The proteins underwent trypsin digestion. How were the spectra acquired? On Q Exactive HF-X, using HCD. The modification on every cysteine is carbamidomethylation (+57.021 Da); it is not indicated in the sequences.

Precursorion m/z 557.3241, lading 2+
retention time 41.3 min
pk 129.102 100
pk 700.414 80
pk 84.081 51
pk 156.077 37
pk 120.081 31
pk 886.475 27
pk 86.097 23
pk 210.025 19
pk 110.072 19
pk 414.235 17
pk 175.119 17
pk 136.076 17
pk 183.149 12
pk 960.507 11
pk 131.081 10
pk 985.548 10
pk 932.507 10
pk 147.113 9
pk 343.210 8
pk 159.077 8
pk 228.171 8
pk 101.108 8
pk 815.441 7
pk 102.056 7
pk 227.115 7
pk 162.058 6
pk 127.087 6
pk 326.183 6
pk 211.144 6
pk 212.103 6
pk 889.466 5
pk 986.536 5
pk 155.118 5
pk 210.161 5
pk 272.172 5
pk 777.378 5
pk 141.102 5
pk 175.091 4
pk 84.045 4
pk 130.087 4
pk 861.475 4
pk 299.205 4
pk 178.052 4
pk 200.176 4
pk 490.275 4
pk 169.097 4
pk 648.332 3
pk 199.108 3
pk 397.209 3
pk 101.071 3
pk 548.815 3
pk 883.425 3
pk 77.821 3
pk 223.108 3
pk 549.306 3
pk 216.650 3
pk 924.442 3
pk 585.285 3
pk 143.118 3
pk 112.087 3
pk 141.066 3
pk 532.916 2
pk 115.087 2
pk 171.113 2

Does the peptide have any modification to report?
Negative.

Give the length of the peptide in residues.
10 residues long.

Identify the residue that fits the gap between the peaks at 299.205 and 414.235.
Measured gap 115.030 versus residue mass 115.027: a match to aspartate (D).

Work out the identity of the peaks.
- y1, 175.119
- y3, 343.210
- y4, 490.275
- y6, 700.414
- y7, 815.441
- y8, 886.475
- y9, 985.548
- b2, 228.171
- b3, 299.205
- b4, 414.235
- y3-NH3, 326.183
- b2-H2O, 210.161
- b2-NH3, 211.144
- b4-NH3, 397.209
- a1, 101.108
- a2, 200.176
- precursor-NH3++, 548.815
- imm K-NH3, 84.081
- imm L/I, 86.097
- imm R-NH3, 112.087
- imm F, 120.081

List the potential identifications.
KVADPLFPAR
Chance of being right: 99%
Could also be: none

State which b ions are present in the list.
b2, b3 and b4.

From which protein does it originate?
60S ribosomal protein L7a (Esi_0043_0040, D8LN40), residues 18 to 27.

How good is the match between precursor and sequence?
Error -0.5 ppm vs. calculated m/z 557.3244.

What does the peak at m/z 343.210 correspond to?
At m/z 343.210: y3, corresponding to the last 3 residues (PAR), charge 1+.